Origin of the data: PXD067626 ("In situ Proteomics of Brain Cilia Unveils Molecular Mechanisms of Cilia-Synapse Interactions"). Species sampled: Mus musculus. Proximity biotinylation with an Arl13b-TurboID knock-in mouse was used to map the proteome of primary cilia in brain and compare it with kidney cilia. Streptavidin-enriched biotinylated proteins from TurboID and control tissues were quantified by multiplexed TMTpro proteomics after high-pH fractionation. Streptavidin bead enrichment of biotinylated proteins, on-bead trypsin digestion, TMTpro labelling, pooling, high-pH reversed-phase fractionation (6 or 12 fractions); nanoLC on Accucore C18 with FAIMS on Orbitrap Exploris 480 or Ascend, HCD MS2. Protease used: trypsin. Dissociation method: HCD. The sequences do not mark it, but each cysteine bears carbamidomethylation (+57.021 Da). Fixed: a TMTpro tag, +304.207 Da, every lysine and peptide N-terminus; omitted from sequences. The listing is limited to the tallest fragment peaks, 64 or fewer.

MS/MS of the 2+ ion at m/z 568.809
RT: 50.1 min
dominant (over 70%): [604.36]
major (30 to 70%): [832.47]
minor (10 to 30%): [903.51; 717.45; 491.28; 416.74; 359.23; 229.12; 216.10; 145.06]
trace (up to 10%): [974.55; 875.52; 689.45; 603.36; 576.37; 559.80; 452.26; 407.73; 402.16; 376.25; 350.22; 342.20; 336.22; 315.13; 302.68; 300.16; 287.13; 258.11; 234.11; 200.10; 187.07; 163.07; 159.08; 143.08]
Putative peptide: ADLIDAAGS [0.99]
Calculated monoisotopic mass: 1135.6046 Da | Explained intensity: 86% | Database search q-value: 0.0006
Identified fragments: [(604.36, "b3"), (832.47, "b5"), (491.28, "b2"), (229.12, "int. DL"), (903.51, "b6"), (145.06, "y2-H2O"), (717.45, "b4"), (216.10, "y3-H2O"), (974.55, "b7"), (187.07, "int. DA"), (163.07, "y2"), (342.20, "int. DLI"), (159.08, "int. DA-CO"), (376.25, "b1"), (559.80, "precursor-H2O++"), (258.11, "int. DAA"), (689.45, "a4"), (287.13, "y4-H2O"), (234.11, "y3"), (143.08, "int. AA"), (402.16, "y5-H2O"), (576.37, "a3"), (875.52, "a6"), (300.16, "int. IDA"), (200.10, "int. AAG"), (315.13, "int. DAAG")]